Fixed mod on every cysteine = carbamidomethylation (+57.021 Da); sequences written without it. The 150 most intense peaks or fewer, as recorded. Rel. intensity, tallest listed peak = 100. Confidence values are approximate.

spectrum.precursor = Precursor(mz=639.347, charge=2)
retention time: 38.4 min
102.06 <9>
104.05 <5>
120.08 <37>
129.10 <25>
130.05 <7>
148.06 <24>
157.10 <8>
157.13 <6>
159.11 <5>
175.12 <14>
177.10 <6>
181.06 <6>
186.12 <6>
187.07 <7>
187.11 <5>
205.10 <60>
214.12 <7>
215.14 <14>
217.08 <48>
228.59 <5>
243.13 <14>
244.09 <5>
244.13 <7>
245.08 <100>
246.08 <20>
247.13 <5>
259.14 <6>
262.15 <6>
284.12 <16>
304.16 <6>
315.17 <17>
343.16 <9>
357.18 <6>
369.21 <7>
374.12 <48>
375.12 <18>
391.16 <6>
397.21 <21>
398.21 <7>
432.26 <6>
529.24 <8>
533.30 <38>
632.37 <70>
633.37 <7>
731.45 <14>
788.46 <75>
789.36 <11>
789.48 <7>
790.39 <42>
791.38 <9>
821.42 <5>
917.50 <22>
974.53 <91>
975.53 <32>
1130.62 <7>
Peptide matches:
1. FGVGEGVVTAVSR: confident, 99%
Modified residues: none
Intensity explained: 54%
Bonds covered: 11 of 12
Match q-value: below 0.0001
Source protein: Type I secretion protein CdzB, adaptor (cdzB, A0A0H3C5E3)
Protein positions: 330-342
Taxon: Caulobacter vibrioides
Order not shown by the fragments: A10-V11
Interpreted peaks: 175.12 -> y1; 262.15 -> y2; 432.26 -> y4; 533.30 -> y5; 632.37 -> y6; 731.45 -> y7; 788.46 -> y8; 917.50 -> y9; 974.53 -> y10; 1130.62 -> y12; 205.10 -> b2; 304.16 -> b3; 529.24 -> b6-H2O; 177.10 -> a2; 129.10 -> internal GV-CO; 157.10 -> internal GV; 159.11 -> internal VS-CO; 187.07 -> internal GE; 187.11 -> internal VS; 214.12 -> internal GVG; 244.09 -> internal GEG; 343.16 -> internal GVGE; 102.06 -> imm(E); 120.08 -> imm(F); 633.37 -> y6 M+1; 975.53 -> y10 M+1

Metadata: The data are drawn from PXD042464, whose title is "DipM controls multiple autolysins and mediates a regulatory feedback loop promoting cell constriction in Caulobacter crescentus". The sample comes from Caulobacter vibrioides. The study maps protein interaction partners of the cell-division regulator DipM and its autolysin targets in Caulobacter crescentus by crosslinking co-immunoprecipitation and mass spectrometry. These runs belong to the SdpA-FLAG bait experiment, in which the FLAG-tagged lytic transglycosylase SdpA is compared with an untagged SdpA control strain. Experimental condition: strain: NA1000 derivative; material: cells; extract: anti-FLAG co-immunoprecipitation after formaldehyde crosslinking. The proteins underwent trypsin digestion. Tandem mass spectra were obtained on Q Exactive Plus by means of HCD fragmentation.